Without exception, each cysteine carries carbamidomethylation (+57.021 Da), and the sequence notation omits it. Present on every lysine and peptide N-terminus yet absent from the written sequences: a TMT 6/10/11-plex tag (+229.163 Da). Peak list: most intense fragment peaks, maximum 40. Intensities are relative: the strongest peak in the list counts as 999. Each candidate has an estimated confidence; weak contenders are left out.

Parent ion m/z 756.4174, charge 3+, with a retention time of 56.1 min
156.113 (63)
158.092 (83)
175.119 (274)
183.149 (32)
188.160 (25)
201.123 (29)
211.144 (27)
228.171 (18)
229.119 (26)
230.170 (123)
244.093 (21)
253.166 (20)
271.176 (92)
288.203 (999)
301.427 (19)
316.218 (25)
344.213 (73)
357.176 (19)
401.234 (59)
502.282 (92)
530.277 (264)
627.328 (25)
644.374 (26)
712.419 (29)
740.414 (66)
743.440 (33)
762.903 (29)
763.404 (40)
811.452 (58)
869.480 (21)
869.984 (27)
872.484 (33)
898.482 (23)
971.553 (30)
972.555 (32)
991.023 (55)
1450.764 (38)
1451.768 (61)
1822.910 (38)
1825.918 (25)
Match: NGEPLASQNRVEVLAGDLR
Assignment confidence: near certain
Elemental formula: C93[13C]4H164N29[15N]O32 | Calculated monoisotopic mass: 2266.2232 Da | Precursor mass error: +3.1 ppm | Bonds covered: 13 of 18 | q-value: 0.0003 | Source protein: Contactin-2 (Cntn2, Q61330) | Residues: 365-383 | Measured neutral mass: 2266.230 Da
Explained peaks: 158.092 is y1-NH3, 175.119 is y1, 183.149 is PL-CO internal, 201.123 is VE-CO internal, 211.144 is PL internal, 229.119 is VE internal, 230.170 is cleaved tag, 244.093 is AGD internal, 271.176 is y2-NH3, 288.203 is y2, 316.218 is a1, 344.213 is b1, 357.176 is LAGD internal, 401.234 is b2, 502.282 is a3, 530.277 is b3, 627.328 is b4, 644.374 is y6, 712.419 is a5, 740.414 is b5, 743.440 is y7, 762.903 is b12++, 763.404 is b12++ 13C, 811.452 is b6, 869.480 is y16++, 869.984 is y16++ 13C, 872.484 is y8, 898.482 is b7, 971.553 is y9, 972.555 is y9 13C

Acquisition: The sample analysed here came from Mus musculus. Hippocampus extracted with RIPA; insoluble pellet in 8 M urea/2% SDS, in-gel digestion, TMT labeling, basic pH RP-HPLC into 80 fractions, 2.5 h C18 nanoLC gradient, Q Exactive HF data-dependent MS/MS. Recorded for this sample: run type: fraction series; material: hippocampus; time: 12 months of age; extract: RIPA-insoluble fraction (8 M urea, 2% SDS); tmt mix: wild type and N40K transgenic; fraction: 32. The sample was digested using trypsin. How were the spectra acquired? On Q Exactive HF, using HCD.